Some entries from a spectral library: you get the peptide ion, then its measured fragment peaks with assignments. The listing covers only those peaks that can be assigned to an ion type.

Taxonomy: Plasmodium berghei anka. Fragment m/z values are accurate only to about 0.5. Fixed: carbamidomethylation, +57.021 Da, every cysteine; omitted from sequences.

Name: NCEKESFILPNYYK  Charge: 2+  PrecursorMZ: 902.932
147.15 <178> y1
247.09 <120> a2
258.07 <164> b2-NH3
275.09 <412> b2
310.19 <273> y2
387.07 <114> b3-NH3
404.12 <246> b3
473.16 <275> y3
474.18 <108> y3+i
587.29 <150> y4
644.06 <122> b5-NH3
661.12 <138> b5
667.19 <118> y5-NH3 or b11²⁺
684.22 <999> y5
685.19 <588> y5+i
748.26 <90> b6
797.28 <224> y6
895.19 <113> b7
910.33 <81> y7
1008.28 <140> b8
1104.37 <94> b9-NH3
1121.42 <117> b9
1144.43 <102> y9
1273.53 <110> y10
Conf.: 99%

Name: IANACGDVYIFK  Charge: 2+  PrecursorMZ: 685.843
129.05 <556> y1-H2O
136.12 <354> imm Y
147.11 <404> y1
157.10 <945> a2
185.11 <871> b2
276.17 <155> y2-H2O
294.14 <888> y2
299.14 <571> b3
342.11 <157> a4
370.15 <205> b4
407.19 <532> y3
501.10 <318> y8²⁺
570.12 <748> y4
571.12 <170> y4+i
669.31 <480> y5
773.28 <184> a8
784.16 <216> y6 or b8-NH3
841.30 <870> y7
842.35 <293> y7+i
1001.32 <999> y8
1002.26 <341> y8+i
1072.31 <597> y9
1073.41 <271> y9+i
1169.33 <163> y10-NH3
1186.28 <396> y10
1187.34 <174> y10+i
1240.37 <179> y11-NH3
1257.42 <283> y11
Conf.: 99%

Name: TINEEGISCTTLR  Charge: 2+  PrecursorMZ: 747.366
175.13 <205> y1
187.14 <999> a2
215.15 <318> b2
288.10 <63> y2
312.10 <57> b3-NH3
329.09 <120> b3
372.16 <51> y3-NH3
389.23 <70> y3
430.16 <102> a4
458.10 <59> b4
473.13 <88> y4-NH3
490.34 <77> y4
650.25 <130> y5
737.29 <561> y6
850.42 <102> y7
889.37 <49> y8-H2O
890.36 <56> y8-NH3
907.30 <660> y8
908.31 <137> y8+i
1036.37 <521> y9
1037.33 <97> y9+i
1165.40 <227> y10
1166.41 <55> y10+i
1261.42 <51> y11-H2O
1262.42 <113> y11-NH3
1279.43 <487> y11
1280.44 <165> y11+i
Conf.: 99%

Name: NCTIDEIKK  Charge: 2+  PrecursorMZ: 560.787
147.16 <524> y1
247.09 <172> a2
257.16 <120> y2-H2O
258.11 <216> y2-NH3 or b2-NH3
275.13 <999> y2
358.10 <388> b3-H2O
376.06 <126> b3
388.21 <222> y3
471.11 <144> b4-H2O
503.85 <283> y8²⁺
517.29 <286> y4
518.21 <114> y4+i
632.28 <539> y5
633.22 <162> y5+i
745.33 <552> y6
746.27 <270> y6+i
846.36 <952> y7
847.39 <485> y7+i
Conf.: 99%

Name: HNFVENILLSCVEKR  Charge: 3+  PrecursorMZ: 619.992
303.25 <240> y2
314.17 <95> b5²⁺
399.21 <145> b3
427.85 <93> b7²⁺
432.20 <107> y3
446.26 <96> y7²⁺
470.15 <87> a4
498.18 <251> b4
531.24 <152> y4
627.17 <258> b5
691.20 <216> y5
692.20 <95> y5+i
724.17 <110> b6-NH3
741.21 <922> b6
742.22 <263> b6+i
778.25 <921> y6
779.21 <200> y6+i
833.36 <122> b14-H2O²⁺
854.28 <545> b7
855.21 <130> b7+i
891.32 <999> y7
892.26 <262> y7+i
967.34 <199> b8
1004.43 <601> y8
1005.41 <146> y8+i
1117.54 <87> y9
Conf.: 99%

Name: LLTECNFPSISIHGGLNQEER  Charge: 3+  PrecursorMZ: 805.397
175.11 <124> y1
199.17 <648> a2
227.21 <370> b2
272.11 <69> y4-H2O²⁺
304.15 <150> y2
310.18 <82> b3-H2O
328.19 <99> b3
520.43 <307> y9²⁺
620.37 <118> y11²⁺
675.19 <101> y5
677.08 <93> y12²⁺
720.36 <89> y13²⁺
760.01 <129> y14-H2O²⁺
769.03 <799> y14²⁺
842.38 <200> y15²⁺
845.34 <187> y7
846.33 <72> y7+i
885.27 <65> y8-NH3
899.59 <120> y16²⁺
902.31 <940> y8
903.27 <455> y8+i
979.52 <186> y17²⁺
1039.39 <999> y9
1040.34 <403> y9+i
1044.09 <89> y18²⁺
1094.67 <185> y19²⁺
1152.45 <301> y10
1153.44 <126> y10+i
1239.45 <610> y11
1240.46 <335> y11+i
1352.54 <103> y12
1353.54 <87> y12+i
1439.54 <175> y13
1440.54 <117> y13+i
1536.59 <632> y14
1537.58 <534> y14+i
Conf.: 99%